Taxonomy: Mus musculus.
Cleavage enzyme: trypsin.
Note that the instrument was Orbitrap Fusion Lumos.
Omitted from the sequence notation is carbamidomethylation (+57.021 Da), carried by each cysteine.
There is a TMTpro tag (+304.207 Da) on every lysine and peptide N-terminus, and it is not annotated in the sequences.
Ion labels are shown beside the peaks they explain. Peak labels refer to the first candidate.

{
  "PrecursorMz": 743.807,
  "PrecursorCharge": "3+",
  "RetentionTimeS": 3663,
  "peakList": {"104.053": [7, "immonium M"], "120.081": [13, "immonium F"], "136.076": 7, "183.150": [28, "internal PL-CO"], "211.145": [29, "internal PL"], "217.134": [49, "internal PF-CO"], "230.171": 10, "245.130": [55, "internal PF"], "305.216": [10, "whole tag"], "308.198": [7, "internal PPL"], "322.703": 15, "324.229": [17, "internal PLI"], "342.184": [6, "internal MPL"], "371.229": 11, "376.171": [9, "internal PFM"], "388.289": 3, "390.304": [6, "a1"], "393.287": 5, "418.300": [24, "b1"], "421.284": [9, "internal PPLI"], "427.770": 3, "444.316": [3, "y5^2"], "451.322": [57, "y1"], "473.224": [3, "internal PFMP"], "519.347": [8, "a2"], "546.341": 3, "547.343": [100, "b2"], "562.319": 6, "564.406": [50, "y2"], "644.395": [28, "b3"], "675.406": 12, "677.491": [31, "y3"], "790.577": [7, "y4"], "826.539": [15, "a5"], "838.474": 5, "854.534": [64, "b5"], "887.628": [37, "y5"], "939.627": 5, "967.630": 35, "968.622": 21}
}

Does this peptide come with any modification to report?
No modifications to list.

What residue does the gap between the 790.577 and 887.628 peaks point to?
That is a gap of 97.051, so it matches proline (P) (residue mass 97.053).

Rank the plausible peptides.
1. LEPPLIPFMPLLIK (99%)

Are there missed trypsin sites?
The peptide contains none.

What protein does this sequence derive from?
Rap guanine nucleotide exchange factor 4 (Rapgef4, Q9EQZ6), residues 916 to 929.

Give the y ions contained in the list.
y1, y2, y3, y4 and y5.